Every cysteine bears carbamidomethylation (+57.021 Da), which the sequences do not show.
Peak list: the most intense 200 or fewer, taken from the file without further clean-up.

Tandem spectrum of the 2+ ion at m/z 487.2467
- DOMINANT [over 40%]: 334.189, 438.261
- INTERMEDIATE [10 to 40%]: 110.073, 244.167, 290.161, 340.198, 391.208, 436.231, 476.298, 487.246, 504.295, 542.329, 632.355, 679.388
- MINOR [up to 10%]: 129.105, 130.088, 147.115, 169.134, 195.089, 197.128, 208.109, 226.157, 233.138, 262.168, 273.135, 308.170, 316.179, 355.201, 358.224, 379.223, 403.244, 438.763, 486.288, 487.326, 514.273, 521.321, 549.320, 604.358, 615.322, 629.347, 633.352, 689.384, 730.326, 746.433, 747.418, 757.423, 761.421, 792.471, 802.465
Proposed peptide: T(+79.97)LHGLQPK
Confidence in the match: 0.99
Other candidates: none found
Mods: phosphorylation on T1
Monoisotopic mass: 972.4794 Da
Explained intensity: 74%
Backbone bonds with an ion: 4 of 7
Order not fixed by the main ion series: G4-Q6, P7-K8
Annotated peaks:
ion	m/z
H immonium	110.073
y1-NH3+	130.088
internal HG	195.089
b2-H3PO4+	197.128
y2+	244.167
internal LHG	308.170
b3-H3PO4+	334.189
y6++	340.198
y3-NH3+	355.201
b4-H3PO4+	391.208
internal HGLQ	436.231
precursor-H3PO4++	438.261
precursor-H3PO4++ isotope	438.763
precursor++	487.246
b5-H3PO4+	504.295
y5+	542.329
b6-H3PO4+	632.355
y6+	679.388
b6+	730.326
y7+	792.471

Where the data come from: Sample from Arabidopsis thaliana. Peptides were generated by digestion with trypsin. Acquired on TripleTOF 5600.